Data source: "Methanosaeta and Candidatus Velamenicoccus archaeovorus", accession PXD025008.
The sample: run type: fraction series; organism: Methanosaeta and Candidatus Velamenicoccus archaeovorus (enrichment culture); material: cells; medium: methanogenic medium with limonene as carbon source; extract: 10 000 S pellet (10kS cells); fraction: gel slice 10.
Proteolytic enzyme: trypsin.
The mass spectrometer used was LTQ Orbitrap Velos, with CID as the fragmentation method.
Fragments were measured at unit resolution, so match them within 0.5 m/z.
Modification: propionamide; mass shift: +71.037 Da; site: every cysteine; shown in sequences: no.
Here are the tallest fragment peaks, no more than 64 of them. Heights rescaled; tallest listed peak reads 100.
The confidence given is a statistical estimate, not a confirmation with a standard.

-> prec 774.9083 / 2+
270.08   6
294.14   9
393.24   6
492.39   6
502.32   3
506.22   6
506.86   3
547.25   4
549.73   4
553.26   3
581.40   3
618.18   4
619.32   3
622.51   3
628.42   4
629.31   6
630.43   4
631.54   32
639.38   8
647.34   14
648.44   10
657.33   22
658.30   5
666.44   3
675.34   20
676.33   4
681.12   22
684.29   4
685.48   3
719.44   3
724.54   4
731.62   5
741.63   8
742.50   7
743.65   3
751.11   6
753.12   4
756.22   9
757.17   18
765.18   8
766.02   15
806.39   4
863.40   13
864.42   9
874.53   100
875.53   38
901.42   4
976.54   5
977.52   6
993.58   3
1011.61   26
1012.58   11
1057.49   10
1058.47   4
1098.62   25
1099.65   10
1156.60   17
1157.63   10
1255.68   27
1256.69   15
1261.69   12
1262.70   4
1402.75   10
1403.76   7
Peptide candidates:
#1 STVYSHPEGVVVFK (prob. 99%)
Error: +2.4 ppm; Intensity explained: 75%; Backbone bonds with an ion: 11 of 13; Observed mass: 1547.802 Da
Fragment matches: b3-H2O at 270.08, y2 at 294.14, y3 at 393.24, y4 at 492.39, y9++ at 506.22, y11++ at 631.54, a6 at 647.34, y6 at 648.44, b6-H2O at 657.33, b6 at 675.34, b6 isotope at 676.33, y12++ at 681.12, y13++ at 731.62, precursor-H2O++ at 766.02, y8 at 874.53, y8 isotope at 875.53, b8 at 901.42, y9-H2O at 993.58, y9 at 1011.61, y9 isotope at 1012.58, b10 at 1057.49, b10 isotope at 1058.47, y10 at 1098.62, y10 isotope at 1099.65, b11 at 1156.60, b11 isotope at 1157.63, b12 at 1255.68, b12 isotope at 1256.69, y11 at 1261.69, y11 isotope at 1262.70, b13 at 1402.75, b13 isotope at 1403.76